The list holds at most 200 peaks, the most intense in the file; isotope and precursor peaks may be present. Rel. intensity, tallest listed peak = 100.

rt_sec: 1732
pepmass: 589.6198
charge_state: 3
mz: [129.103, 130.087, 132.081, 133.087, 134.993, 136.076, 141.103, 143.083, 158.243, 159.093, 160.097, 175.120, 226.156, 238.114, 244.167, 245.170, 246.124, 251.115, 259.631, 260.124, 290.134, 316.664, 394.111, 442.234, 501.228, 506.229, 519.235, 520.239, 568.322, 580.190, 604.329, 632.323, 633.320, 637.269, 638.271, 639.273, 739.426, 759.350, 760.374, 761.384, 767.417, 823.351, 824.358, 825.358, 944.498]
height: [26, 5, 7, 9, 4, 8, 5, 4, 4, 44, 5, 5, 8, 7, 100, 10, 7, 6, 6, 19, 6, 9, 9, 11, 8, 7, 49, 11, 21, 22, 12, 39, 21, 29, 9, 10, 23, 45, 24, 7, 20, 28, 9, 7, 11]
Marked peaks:
y1-18 129.10
y1-17 130.09
immonium W 159.09
immonium W isotope 160.10
y2-18 226.16
y2 244.17
y2 isotope 245.17
b4-18^2 251.12
b4^2 260.12
b5^2 316.66
MM[Oxidation]D internal 394.11
y4-64 442.23
b4-18 501.23
y4 506.23
b4 519.24
b4 isotope 520.24
b5-64 568.32
WMM[Oxidation]D internal 580.19
a5 604.33
b5 632.32
y5 637.27
y5 isotope 638.27
y6-64 759.35
b6 760.37
b6 isotope 761.38
b7-64 767.42
y6 823.35
y6 isotope 824.36
y6 2nd isotope 825.36
b8 944.50
Proposed peptide: RM[Oxidation]NTLQAIWMM[Oxidation]DPK [probable]; alternatively RM[Oxidation]NTLQAIWM[Oxidation]MDPK [outside chance]
The site of the modification is ambiguous.
Modified residues: oxidation on M2 and oxidation on M11 | Formula: C75H123N21O22S3 | Backbone bonds with an ion: 7 of 13 | Taxon: Homo sapiens

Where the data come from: The sample was taken from Homo sapiens. Experimental condition: strain: HEK293T; material: mitochondrial lysate pull-down; treatment: bait: TRAP1 ΔStrap (hyperactive ATPase). The proteins had been digested by trypsin. Data were collected with HCD fragmentation on Q Exactive.